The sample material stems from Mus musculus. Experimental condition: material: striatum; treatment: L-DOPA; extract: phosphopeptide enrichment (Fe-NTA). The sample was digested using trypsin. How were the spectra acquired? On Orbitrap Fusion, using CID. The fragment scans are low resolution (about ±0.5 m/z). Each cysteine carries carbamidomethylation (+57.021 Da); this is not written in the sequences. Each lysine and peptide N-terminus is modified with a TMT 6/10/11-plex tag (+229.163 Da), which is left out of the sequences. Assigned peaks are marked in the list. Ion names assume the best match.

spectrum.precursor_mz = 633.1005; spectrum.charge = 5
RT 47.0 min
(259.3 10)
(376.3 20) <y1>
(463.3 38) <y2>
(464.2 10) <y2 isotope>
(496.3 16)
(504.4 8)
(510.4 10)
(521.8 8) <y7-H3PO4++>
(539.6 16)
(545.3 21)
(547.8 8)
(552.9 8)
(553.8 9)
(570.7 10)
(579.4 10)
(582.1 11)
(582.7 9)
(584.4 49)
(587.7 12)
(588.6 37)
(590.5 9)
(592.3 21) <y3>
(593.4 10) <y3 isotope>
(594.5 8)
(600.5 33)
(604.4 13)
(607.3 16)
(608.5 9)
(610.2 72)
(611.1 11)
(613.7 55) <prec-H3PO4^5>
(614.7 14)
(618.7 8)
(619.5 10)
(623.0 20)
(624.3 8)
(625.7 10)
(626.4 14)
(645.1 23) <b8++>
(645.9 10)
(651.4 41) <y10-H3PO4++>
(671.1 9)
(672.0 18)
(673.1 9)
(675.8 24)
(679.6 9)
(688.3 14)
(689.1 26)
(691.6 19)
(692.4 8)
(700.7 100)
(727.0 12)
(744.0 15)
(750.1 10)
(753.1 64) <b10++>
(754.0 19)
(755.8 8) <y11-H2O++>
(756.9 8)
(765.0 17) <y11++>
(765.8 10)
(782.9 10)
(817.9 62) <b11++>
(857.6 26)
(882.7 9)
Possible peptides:
#1 EKAEEEGGSEEEGSDRS[Phospho]PQESK | 0.95
Monoisotopic mass: 3160.4654 Da; Precursor error: +0.2 ppm; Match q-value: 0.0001; Stretches of unproven order: E1-G8, S9-E10, E12-Q19